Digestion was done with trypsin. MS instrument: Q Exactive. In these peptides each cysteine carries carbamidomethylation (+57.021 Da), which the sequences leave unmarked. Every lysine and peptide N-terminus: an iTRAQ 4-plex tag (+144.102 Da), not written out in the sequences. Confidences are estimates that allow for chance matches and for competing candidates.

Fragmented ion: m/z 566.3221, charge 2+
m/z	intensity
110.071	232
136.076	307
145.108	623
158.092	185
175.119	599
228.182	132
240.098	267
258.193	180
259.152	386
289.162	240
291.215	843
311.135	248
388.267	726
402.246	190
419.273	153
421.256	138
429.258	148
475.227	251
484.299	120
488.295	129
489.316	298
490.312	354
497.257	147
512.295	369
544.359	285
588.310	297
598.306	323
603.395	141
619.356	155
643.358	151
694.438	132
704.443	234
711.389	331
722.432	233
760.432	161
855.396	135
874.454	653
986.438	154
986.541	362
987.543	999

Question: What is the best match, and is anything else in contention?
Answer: LYITHQGR
Posterior probability: 99%
Could also be: none

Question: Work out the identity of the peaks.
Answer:
| m/z | ion |
|---|---|
| 110.071 | imm. H |
| 136.076 | imm. Y |
| 145.108 | intact tag |
| 158.092 | y1-NH3 |
| 175.119 | y1 |
| 258.193 | b1 |
| 421.256 | b2 |
| 497.257 | y4 |
| 598.306 | y5 |
| 711.389 | y6 |
| 874.454 | y7 |

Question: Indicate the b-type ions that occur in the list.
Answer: b1 and b2.

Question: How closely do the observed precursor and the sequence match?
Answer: Calculated m/z 566.3232 implies an error of -1.9 ppm.

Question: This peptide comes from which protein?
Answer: Protein SPMIP3 (SPMIP3, Q9DAA7), residues 20 to 27.

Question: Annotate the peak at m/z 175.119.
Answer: m/z 175.119 is labelled y1, which refers to the last residue (R), charge 1+.